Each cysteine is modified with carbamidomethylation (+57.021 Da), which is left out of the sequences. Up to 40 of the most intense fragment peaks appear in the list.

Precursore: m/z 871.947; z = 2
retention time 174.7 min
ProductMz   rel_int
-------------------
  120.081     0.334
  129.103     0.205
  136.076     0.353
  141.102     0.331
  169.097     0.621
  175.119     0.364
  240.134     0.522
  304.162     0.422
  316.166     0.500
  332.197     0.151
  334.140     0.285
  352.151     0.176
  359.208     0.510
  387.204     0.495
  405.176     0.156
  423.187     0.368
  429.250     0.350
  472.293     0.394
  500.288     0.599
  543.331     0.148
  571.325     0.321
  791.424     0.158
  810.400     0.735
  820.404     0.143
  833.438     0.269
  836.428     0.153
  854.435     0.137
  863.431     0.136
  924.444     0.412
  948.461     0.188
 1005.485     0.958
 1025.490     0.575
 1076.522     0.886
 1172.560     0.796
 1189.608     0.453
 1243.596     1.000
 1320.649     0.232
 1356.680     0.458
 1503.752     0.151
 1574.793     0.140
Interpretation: APAFLAFTNPTTNSYK 99%
Monoisotopic mass: 1741.8675 Da | Intensity explained: 67% | Bond coverage: 9 of 15 | Observed mass: 1741.879 Da | Termini: one end was not made by the enzyme | Order not fixed by the main ion series: P10-K16
Assigned peaks: imm(F) at 120.08, y1-H2O at 129.10, imm(Y) at 136.08, a2 at 141.10, b2 at 169.10, b3 at 240.13, internal PAF at 316.17, internal AFL at 332.20, a4 at 359.21, b4 at 387.20, internal PAFL at 429.25, a5 at 472.29, b5 at 500.29, a6 at 543.33, b6 at 571.33, y7 at 810.40, y15++ at 836.43, precursor-NH3++ at 863.43, y8 at 924.44, y9 at 1025.49, y10 at 1172.56, y11 at 1243.60, y12 at 1356.68, y13 at 1503.75, y14 at 1574.79

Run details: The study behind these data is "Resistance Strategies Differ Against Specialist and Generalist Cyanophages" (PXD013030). Conditions of this sample: organism: Synechococcus; treatment: cyanophage infection. Proteolysis was carried out with trypsin. Recorded with HCD fragmentation (instrument: Q Exactive).